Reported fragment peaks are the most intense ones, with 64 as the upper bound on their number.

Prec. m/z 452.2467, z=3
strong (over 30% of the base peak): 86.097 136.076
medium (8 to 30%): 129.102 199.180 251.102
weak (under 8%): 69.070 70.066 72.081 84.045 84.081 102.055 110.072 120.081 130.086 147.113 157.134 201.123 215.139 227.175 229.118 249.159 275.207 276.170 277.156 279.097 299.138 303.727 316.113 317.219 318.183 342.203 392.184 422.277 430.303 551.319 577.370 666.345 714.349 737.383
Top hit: IIDYLADEFKK - firm
Precursor mass error: +0.2 ppm | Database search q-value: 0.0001 | From protein: Chaperone protein DnaK (dnaK, A0ABN9YJH5) | Precursor neutral mass: 1353.718 Da | Order not shown by the fragments: Y4-L5
Annotation: Imm-E-H2O = 84.045, Imm-K-NH3 = 84.081, Imm-L/I = 86.097, Imm-E = 102.055, Imm-F = 120.081, y1-H2O = 129.102, y1-NH3 = 130.086, Imm-Y = 136.076, y1 = 147.113, a2 = 199.180, internal ID-CO = 201.123, b2 = 227.175, internal ID = 229.118, internal YL-CO = 249.159, internal DY-CO = 251.102, y2 = 275.207, internal FK = 276.170, internal YL = 277.156, internal DY = 279.097, internal ADE = 316.113, b3 = 342.203, internal IDY = 392.184, y3 = 422.277, y4 = 551.319, y5 = 666.345, y6 = 737.383

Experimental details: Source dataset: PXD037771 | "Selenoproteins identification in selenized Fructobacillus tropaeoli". Sampled organism(s): Fructobacillus tropaeoli. Sample details: strain: CRL 2034; material: cell-free extract; medium: MRSf; time: 24 h growth; extract: size-exclusion chromatography selenium peak fraction, trypsin digest. Protein cleavage by trypsin. The instrument in this experiment was Q Exactive HF; ions were fragmented by HCD.